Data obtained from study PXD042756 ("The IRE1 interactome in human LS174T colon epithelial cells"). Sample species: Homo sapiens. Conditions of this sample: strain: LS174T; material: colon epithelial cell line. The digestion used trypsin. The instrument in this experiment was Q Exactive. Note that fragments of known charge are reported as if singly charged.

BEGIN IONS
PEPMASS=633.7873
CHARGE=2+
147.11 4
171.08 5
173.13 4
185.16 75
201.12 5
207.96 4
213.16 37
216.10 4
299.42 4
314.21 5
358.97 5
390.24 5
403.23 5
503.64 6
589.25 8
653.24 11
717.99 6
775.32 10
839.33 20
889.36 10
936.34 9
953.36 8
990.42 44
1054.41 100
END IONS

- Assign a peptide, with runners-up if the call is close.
  IVTNWDDM[Oxidation]EK (prob. 99%)

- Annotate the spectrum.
  147.11: y1
653.24: y5
839.33: y6
953.36: y7
1054.41: y8
213.16: b2
314.21: b3
775.32: y6-64
889.36: y7-64
936.34: y7-17
990.42: y8-64
185.16: a2
173.13: int(VT-28)
201.12: int(VT)
216.10: int(TN)

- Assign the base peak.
  The ion y8 gives the peak at m/z 1054.41; it corresponds to the last 8 residues (TNWDDMEK), charge 1+.

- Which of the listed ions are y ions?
  y1, y5, y6, y7 and y8.